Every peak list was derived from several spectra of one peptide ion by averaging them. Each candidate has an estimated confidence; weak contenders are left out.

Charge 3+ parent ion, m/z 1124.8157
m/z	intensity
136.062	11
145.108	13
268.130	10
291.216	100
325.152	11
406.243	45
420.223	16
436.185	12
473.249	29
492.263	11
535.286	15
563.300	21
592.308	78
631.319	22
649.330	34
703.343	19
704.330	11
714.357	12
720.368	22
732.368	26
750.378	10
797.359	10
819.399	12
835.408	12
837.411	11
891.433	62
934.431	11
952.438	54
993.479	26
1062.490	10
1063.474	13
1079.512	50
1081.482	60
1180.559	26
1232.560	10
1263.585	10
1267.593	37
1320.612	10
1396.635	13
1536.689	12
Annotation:
m/z 145.108: cleaved tag
m/z 291.216: y1
m/z 406.243: y2
m/z 420.223: b3
m/z 473.249: b4-H2O
m/z 535.286: y3
m/z 592.308: y4
m/z 631.319: b6-H2O
m/z 649.330: b6
m/z 703.343: y5-NH3
m/z 720.368: y5
m/z 732.368: b7-H2O
m/z 750.378: b7
m/z 819.399: b8-H2O
m/z 837.411: b8
m/z 891.433: y7
m/z 952.438: b9
m/z 1062.490: y9-NH3
m/z 1063.474: b10-H2O
m/z 1079.512: y9
m/z 1081.482: b10
m/z 1180.559: y10
m/z 1263.585: b12-H3PO4
m/z 1267.593: y11
m/z 1320.612: b13-H3PO4
m/z 1396.635: y12
m/z 1536.689: b15-H3PO4
Plausible peptides:
- [iTRAQ4plex]-STSAASTSDEIS[Phospho]GSEGPSTESTSTGNQGEDK[iTRAQ4plex] 65%
- [iTRAQ4plex]-STSAASTSDEISGS[Phospho]EGPSTESTSTGNQGEDK[iTRAQ4plex] 20%
- [iTRAQ4plex]-STSAASTSDEISGSEGPS[Phospho]TESTSTGNQGEDK[iTRAQ4plex] 10%
Organism: Plasmodium falciparum

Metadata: Sample source (organism): Plasmodium falciparum. Method used for fragmentation: HCD.